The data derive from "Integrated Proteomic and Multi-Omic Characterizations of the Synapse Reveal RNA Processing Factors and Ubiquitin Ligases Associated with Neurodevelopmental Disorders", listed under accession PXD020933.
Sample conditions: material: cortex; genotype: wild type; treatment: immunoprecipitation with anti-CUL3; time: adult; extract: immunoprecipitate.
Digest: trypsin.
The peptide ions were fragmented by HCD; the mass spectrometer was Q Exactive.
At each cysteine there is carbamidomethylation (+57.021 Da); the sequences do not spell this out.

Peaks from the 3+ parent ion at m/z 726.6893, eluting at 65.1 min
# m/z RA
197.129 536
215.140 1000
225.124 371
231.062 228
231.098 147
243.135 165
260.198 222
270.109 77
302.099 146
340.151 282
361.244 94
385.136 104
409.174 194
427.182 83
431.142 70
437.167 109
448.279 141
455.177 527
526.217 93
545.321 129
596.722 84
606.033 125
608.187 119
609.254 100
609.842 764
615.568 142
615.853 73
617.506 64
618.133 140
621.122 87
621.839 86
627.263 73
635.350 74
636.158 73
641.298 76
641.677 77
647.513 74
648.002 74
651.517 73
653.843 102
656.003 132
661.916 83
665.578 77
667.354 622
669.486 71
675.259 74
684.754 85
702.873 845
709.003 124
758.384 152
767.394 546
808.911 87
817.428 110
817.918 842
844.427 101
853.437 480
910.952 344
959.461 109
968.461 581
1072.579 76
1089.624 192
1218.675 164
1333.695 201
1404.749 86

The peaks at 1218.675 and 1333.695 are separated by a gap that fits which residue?
The step is 115.020; asparagine (N) with deamidation has residue mass 115.027 and matches it.

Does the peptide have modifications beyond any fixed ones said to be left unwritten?
Yes. Modification entry: deamidation on N9.

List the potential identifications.
#1 ELDDATEAN[+0.9840]EGLSREVSTLK [0.99]

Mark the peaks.
260.198 is y2; 361.244 is y3; 448.279 is y4; 1089.624 is y10; 545.321 is y10^2+; 1218.675 is y11; 609.842 is y11^2+; 1333.695 is y12; 667.354 is y12^2+; 1404.749 is y13; 702.873 is y13^2+; 767.394 is y14^2+; 817.918 is y15^2+; 853.437 is y16^2+; 910.952 is y17^2+; 968.461 is y18^2+; 243.135 is b2; 758.384 is y14-H2O^2+; 808.911 is y15-H2O^2+; 844.427 is y16-H2O^2+; 959.461 is y18-H2O^2+; 225.124 is b2-H2O; 340.151 is b3-H2O; 455.177 is b4-H2O; 526.217 is b5-H2O; 627.263 is b6-H2O; 215.140 is a2; 231.062 is internal-DD; 231.098 is internal-TE; 302.099 is internal-DDA

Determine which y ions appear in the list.
y2, y3, y4, y10, y11, y12, y13, y14, y15, y16, y17 and y18.